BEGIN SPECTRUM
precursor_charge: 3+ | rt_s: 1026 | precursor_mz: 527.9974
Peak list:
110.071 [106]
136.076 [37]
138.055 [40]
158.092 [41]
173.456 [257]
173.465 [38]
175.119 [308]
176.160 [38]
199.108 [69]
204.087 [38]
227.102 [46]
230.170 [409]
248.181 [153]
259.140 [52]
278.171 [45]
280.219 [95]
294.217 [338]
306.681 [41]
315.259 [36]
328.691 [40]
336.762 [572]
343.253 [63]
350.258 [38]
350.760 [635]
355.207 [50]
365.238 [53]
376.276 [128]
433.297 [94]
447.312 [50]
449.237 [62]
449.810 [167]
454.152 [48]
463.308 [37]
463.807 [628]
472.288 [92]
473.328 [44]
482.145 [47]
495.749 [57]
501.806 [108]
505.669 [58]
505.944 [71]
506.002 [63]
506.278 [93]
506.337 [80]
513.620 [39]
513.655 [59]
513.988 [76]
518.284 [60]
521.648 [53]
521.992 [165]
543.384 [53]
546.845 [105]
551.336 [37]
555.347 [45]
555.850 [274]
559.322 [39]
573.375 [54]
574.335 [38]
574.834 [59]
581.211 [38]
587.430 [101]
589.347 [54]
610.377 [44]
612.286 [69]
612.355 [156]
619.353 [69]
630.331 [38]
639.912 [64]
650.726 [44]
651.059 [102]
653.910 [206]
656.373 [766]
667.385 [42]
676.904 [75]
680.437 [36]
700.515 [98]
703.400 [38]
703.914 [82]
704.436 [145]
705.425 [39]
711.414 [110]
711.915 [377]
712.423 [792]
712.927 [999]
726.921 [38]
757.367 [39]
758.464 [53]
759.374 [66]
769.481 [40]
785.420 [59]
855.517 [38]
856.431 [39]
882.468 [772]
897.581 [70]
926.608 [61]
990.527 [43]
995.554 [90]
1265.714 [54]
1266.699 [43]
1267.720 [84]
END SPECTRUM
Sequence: (+229.16)-K(+229.16)IPEPSPVTR
Confidence: confident, 99%
PTMs: a TMT 6/10/11-plex tag on the N-terminus and a TMT 6/10/11-plex tag on K1
Chemical formula: C66[13C]8H126N16[15N]2O19
Calculated monoisotopic mass: 1580.9656 Da
Mass error: +3.0 ppm
Matched intensity: 42%
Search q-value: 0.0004
Order taken from the database: P7-V8
Assigned peaks:
- y1-NH3, 158.092
- y1, 175.119
- tag ion, 230.170
- y2-NH3, 259.140
- b1 2+, 294.217
- y6 2+, 328.691
- b2 2+, 350.760
- b4 2+, 463.807
- y4, 472.288
- parent-H2O 3+, 521.992
- b6-H2O 2+, 546.845
- b6 2+, 555.850
- y5, 559.322
- b1, 587.430
- b8 2+, 653.910
- y6, 656.373
- b2, 700.515
- b9 2+, 704.436
- y7, 785.420
- y8, 882.468
- b4, 926.608
- y9, 995.554

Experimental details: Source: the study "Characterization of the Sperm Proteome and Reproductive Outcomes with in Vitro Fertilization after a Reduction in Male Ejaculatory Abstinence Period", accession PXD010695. Derived from Homo sapiens. Conditions of this sample: material: sperm from semen; clinical group: normal. The proteins had been digested by trypsin. Fragment spectra were generated by HCD and measured on Orbitrap Fusion.